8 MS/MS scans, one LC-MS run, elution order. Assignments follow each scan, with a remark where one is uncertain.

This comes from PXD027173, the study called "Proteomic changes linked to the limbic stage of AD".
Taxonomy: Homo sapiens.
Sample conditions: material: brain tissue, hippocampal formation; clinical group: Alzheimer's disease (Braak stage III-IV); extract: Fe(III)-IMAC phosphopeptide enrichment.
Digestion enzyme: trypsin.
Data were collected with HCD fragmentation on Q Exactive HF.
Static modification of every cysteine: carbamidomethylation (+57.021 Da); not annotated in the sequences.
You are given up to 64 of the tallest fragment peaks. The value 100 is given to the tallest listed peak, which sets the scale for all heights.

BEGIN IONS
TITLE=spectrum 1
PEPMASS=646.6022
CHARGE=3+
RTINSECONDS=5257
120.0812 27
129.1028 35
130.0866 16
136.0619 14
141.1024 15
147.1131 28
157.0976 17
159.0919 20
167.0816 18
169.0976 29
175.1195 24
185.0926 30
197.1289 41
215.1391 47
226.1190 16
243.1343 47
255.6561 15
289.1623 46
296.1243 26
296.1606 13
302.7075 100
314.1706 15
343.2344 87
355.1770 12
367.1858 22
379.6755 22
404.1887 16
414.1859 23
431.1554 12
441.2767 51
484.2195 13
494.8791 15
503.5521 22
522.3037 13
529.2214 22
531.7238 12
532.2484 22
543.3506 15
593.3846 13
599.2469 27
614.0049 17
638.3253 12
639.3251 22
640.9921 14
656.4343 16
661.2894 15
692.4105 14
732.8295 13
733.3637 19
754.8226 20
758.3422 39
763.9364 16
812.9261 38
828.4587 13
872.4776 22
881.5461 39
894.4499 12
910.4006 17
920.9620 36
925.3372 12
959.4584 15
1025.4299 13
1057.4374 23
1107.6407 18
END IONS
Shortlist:
1. ELAPAWEDTS(+79.97)PEQDNR | almost certain, 98%
Precursor error: +0.4 ppm
Annotated peaks:
m/z 215.1391: a2
m/z 243.1343: b2
m/z 289.1623: y2
m/z 758.3422: y6
m/z 599.2469: internal PAWED
m/z 175.1195: y1
m/z 414.1859: y7-H3PO4^2+
m/z 532.2484: y4
m/z 379.6755: y6^2+
m/z 159.0919: immonium W
m/z 404.1887: y3
m/z 314.1706: b3
m/z 661.2894: y5
m/z 484.2195: internal PAWE
m/z 296.1606: b3-H2O
m/z 431.1554: internal WED
m/z 925.3372: y7
m/z 355.1770: internal PAW

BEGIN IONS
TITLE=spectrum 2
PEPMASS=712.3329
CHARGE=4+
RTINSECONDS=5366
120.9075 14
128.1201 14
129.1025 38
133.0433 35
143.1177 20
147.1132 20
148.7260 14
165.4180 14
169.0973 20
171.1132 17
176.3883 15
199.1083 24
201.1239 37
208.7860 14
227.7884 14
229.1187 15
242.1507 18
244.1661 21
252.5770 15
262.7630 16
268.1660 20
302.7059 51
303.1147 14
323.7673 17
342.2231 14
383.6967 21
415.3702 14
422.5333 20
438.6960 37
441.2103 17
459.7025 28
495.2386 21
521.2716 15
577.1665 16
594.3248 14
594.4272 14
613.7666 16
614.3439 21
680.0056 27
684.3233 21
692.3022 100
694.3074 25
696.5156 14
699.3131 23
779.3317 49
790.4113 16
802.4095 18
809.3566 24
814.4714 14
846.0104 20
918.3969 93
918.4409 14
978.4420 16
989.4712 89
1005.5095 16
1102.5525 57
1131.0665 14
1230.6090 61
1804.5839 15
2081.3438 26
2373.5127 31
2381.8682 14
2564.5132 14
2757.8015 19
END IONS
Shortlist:
1. HPTPGSSDPLIQPSSPAVCPEPPSS(+79.97)PK | more likely than not, 65%
2. HPTPGSSDPLIQPSSPAVCPEPPS(+79.97)SPK | less likely, 25%
The doubt is over which residue is modified.
Annotated peaks (first sequence):
m/z 692.3022: y6
m/z 918.3969: y8
m/z 989.4712: b10
m/z 1230.6090: b12
m/z 1102.5525: b11
m/z 779.3317: b8
m/z 129.1025: y1-H2O
m/z 438.6960: b9^2+
m/z 133.0433: immonium C(cam)
m/z 459.7025: y8^2+
m/z 495.2386: b10^2+
m/z 244.1661: y2
m/z 147.1132: y1
m/z 268.1660: internal PAV
m/z 594.3248: y6-H3PO4

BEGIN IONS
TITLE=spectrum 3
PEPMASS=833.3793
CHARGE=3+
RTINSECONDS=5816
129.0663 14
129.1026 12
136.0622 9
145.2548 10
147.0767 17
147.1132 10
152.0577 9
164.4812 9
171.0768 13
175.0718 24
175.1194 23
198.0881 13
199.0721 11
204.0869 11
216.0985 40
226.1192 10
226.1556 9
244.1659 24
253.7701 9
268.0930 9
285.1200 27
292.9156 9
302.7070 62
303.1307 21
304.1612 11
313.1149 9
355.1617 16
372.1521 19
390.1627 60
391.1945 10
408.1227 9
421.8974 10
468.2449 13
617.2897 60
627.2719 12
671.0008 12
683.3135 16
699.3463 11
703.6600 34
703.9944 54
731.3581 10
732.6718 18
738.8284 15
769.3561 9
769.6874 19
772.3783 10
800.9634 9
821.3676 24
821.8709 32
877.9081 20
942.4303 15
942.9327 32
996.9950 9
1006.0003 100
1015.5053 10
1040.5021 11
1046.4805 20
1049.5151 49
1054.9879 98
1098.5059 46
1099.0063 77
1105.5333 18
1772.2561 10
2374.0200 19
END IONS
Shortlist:
1. SSQSPQELFEISRPQS(+79.97)PESER | highly likely, 90%
2. SSQSPQELFEIS(+79.97)RPQSPESER | less likely, 5%
The doubt is over which residue is modified.
Precursor error: +1.5 ppm
Annotated peaks (first sequence):
m/z 1006.0003: y17-H3PO4^2+
m/z 1054.9879: y17^2+
m/z 1099.0063: y18^2+ M+1
m/z 390.1627: b4
m/z 617.2897: y5
m/z 1049.5151: y18-H3PO4^2+
m/z 1098.5059: y18^2+
m/z 216.0985: internal SQ
m/z 942.9327: y15^2+ M+1
m/z 821.8709: y13^2+ M+1
m/z 285.1200: b3-H2O
m/z 821.3676: y13^2+
m/z 175.0718: b2
m/z 175.1194: y1
m/z 303.1307: b3
m/z 877.9081: y14^2+
m/z 1046.4805: y17-NH3^2+
m/z 372.1521: b4-H2O
m/z 732.6718: y18^3+
m/z 147.0767: a2
m/z 683.3135: y11^2+
m/z 355.1617: internal PQE
m/z 942.4303: y15^2+
m/z 738.8284: y12-H2O^2+
m/z 468.2449: internal PQEL
m/z 198.0881: internal SQ-H2O
m/z 304.1612: y2
m/z 772.3783: y13-H3PO4^2+
m/z 226.1192: internal PQ
m/z 391.1945: y3

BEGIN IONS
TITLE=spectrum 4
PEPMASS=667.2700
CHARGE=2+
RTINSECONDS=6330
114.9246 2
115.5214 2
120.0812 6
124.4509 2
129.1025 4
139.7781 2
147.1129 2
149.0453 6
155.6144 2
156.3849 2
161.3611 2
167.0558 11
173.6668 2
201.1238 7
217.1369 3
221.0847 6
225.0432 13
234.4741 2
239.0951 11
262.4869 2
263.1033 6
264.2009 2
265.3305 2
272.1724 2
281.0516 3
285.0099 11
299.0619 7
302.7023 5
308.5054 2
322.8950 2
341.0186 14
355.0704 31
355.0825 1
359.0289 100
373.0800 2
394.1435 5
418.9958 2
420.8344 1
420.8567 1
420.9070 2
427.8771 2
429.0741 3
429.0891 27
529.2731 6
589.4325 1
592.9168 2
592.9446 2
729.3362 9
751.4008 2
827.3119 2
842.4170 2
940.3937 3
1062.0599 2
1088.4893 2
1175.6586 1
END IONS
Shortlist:
1. FDMLMS(+79.97)PEGAR | highly likely, 90%
Precursor error: +0.8 ppm
Annotated peaks:
m/z 729.3362: y7-H3PO4
m/z 120.0812: immonium F
m/z 263.1033: b2
m/z 529.2731: y5
m/z 394.1435: b3
m/z 940.3937: y8
m/z 842.4170: y8-H3PO4
m/z 827.3119: y7
m/z 1088.4893: y10-H3PO4

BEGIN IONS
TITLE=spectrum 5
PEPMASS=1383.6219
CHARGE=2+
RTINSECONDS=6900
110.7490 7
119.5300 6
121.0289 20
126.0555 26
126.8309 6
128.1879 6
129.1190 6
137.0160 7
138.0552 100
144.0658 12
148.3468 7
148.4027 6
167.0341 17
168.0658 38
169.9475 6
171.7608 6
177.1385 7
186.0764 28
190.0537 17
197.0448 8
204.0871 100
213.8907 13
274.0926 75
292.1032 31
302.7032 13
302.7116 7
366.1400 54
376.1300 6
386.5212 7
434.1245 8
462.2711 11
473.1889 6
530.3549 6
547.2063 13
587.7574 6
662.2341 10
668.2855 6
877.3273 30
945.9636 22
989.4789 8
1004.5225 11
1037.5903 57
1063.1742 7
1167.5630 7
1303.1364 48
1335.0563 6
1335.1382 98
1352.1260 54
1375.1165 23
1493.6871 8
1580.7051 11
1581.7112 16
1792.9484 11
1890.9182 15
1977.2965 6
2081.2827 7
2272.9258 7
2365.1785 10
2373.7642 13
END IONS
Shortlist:
1. (+42.01)-M(+15.99)EDLDQSPLVSSSDS(+79.97)PPRPQPAFK | more likely than not, 80%
2. (+42.01)-M(+15.99)EDLDQSPLVSSS(+79.97)DSPPRPQPAFK | less likely, 5%
The doubt is over which residue is modified.
Annotated peaks (first sequence):
m/z 1037.5903: y9
m/z 877.3273: b7
m/z 1375.1165: precursor-NH3^2+
m/z 190.0537: b1
m/z 1581.7112: y14 M+1
m/z 547.2063: b4
m/z 1580.7051: y14
m/z 462.2711: y4
m/z 662.2341: b5
m/z 434.1245: b3
m/z 1493.6871: y13

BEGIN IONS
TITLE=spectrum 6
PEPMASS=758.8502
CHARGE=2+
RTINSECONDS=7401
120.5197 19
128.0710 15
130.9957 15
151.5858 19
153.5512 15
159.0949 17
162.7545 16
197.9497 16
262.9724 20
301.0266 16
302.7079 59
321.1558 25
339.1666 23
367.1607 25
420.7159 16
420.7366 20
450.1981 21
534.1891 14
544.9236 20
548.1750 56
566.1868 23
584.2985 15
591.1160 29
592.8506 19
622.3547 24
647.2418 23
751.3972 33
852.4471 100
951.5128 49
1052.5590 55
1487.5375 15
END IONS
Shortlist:
1. (-17.03)-QS(+79.97)SVTVTESQFLK | about even, 50%
2. (-17.03)-QSS(+79.97)VTVTESQFLK | about even, 40%
The doubt is over which residue is modified.
Annotated peaks (first sequence):
m/z 852.4471: y7
m/z 548.1750: b5-H2O
m/z 1052.5590: y9
m/z 951.5128: y8
m/z 751.3972: y6
m/z 367.1607: b4-H3PO4
m/z 622.3547: y5
m/z 566.1868: b5
m/z 647.2418: b6-H2O

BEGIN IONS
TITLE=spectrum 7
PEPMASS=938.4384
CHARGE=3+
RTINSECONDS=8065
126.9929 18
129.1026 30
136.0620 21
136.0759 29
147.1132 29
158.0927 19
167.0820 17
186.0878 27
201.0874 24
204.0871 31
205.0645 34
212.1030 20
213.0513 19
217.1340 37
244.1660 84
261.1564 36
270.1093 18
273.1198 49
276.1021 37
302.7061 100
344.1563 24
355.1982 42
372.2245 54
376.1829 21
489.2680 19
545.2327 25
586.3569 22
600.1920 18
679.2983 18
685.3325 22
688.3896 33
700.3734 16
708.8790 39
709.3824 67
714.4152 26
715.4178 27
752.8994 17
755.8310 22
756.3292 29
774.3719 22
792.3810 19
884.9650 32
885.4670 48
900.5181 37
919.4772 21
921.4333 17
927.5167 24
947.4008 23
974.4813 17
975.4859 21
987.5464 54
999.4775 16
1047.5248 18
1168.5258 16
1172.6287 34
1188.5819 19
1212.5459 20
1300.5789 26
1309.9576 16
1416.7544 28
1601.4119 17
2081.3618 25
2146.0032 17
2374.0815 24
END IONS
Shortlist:
1. NASGQSWFS(+79.97)PPASPFGQSSVQTIQPK | highly likely, 95%
Precursor error: +2.7 ppm
Annotated peaks:
m/z 244.1660: y2
m/z 709.3824: y13^2+ M+1
m/z 987.5464: y9
m/z 372.2245: y3
m/z 273.1198: b3
m/z 885.4670: y17^2+ M+1
m/z 355.1982: y3-NH3
m/z 708.8790: y13^2+
m/z 900.5181: y8
m/z 1172.6287: y11
m/z 884.9650: y17^2+
m/z 129.1026: y1-H2O
m/z 147.1132: y1
m/z 1416.7544: y13
m/z 186.0878: b2
m/z 714.4152: y6
m/z 545.2327: b6
m/z 344.1563: internal ASGQ
m/z 947.4008: b9-H3PO4
m/z 586.3569: y5
m/z 919.4772: y18-H3PO4^2+
m/z 1212.5459: b12-H3PO4
m/z 158.0927: a2

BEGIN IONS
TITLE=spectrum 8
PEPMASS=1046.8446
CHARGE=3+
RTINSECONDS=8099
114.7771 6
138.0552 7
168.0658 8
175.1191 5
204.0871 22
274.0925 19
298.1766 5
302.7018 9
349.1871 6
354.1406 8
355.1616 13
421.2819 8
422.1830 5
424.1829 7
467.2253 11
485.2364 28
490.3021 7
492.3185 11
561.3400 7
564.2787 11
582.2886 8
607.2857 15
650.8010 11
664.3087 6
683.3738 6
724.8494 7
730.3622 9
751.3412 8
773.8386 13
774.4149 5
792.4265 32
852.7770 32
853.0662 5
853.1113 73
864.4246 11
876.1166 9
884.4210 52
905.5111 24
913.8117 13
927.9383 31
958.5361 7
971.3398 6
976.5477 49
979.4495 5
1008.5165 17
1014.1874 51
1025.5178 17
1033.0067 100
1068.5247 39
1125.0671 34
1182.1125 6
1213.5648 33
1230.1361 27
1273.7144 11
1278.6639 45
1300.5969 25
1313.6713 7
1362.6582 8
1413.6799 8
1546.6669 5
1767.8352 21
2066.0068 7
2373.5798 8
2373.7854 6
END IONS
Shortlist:
1. ASGSLS(+79.97)PPILAPLSPGAEISPHDLSLESCR | about even, 50%
2. ASGS(+79.97)LSPPILAPLSPGAEISPHDLSLESCR | less likely, 35%
3. AS(+79.97)GSLSPPILAPLSPGAEISPHDLSLESCR | less likely, 10%
The doubt is over which residue is modified.
Annotated peaks (first sequence):
m/z 1033.0067: y19^2+
m/z 884.4210: y16^2+
m/z 1014.1874: precursor-H3PO4^3+
m/z 976.5477: b11-H3PO4
m/z 1278.6639: y24^2+
m/z 1068.5247: y20^2+
m/z 1125.0671: y21^2+
m/z 1213.5648: y10
m/z 792.4265: b9-H3PO4
m/z 927.9383: y17^2+
m/z 485.2364: b6-H3PO4
m/z 1230.1361: y23^2+
m/z 1300.5969: y11
m/z 905.5111: b10-H3PO4
m/z 1767.8352: y16
m/z 607.2857: y10^2+
m/z 355.1616: internal PGAE
m/z 492.3185: internal PPILA
m/z 650.8010: y11^2+
m/z 1273.7144: b14-H3PO4
m/z 864.4246: y7
m/z 582.2886: b7-H3PO4
m/z 1413.6799: y12
m/z 751.3412: y6
m/z 421.2819: internal PPIL
m/z 664.3087: y5
m/z 979.4495: y8
m/z 422.1830: y3
m/z 298.1766: internal PLS
m/z 175.1191: y1